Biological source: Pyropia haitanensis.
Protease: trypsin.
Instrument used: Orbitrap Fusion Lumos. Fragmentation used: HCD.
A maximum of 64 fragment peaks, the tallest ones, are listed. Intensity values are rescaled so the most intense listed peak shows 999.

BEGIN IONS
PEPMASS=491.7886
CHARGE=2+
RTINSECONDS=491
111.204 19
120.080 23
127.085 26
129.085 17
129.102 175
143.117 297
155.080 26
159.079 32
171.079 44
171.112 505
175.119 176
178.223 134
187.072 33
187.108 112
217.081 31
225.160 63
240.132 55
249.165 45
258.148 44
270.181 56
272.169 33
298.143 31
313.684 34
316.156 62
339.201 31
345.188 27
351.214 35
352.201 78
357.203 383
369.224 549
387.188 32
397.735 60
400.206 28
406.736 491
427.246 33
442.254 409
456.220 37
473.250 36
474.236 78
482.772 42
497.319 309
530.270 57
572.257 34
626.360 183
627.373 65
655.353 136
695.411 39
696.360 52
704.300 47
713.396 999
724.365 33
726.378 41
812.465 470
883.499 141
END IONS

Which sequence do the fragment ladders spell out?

Charge 2+ and m/z 491.7886 put the neutral mass of the precursor at 981.563 Da.

Reading from the C-terminal end, the y series starts at water plus a proton (19.018):
y1 175.119: +156.101 = R
y2 272.169: +97.050 = P
y3 369.224: +97.055 = P
y4 497.319: +128.095 = K
y5 626.360: +129.041 = E
y6 713.396: +87.036 = S
y7 812.465: +99.069 = V
y8 883.499: +71.034 = A
What remains between the final y ion and the whole peptide (MH+)? 99.07 = V

For the b series, read from the N-terminus and start from a proton (1.007):
b2 171.112: +170.105 = a gap that may be A + V, or G + L/I (this step gives no order)
b3 270.181: +99.069 = V

Record: peptide VAVSEKPPR, matched; mass 981.561 Da, calculated.

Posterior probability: 99%
Peak identities: {"143.117": "a2", "171.112": "b2", "175.119": "y1", "187.108": "internal VS", "217.081": "internal SE", "249.165": "y4++", "270.181": "b3", "272.169": "y2", "313.684": "y5++", "339.201": "b4-H2O", "351.214": "y3-H2O", "352.201": "y3-NH3", "357.203": "y6++", "369.224": "y3", "387.188": "internal AVSE", "397.735": "y7-H2O++", "406.736": "y7++", "442.254": "y8++", "497.319": "y4", "626.360": "y5", "696.360": "y6-NH3", "713.396": "y6", "812.465": "y7", "883.499": "y8"}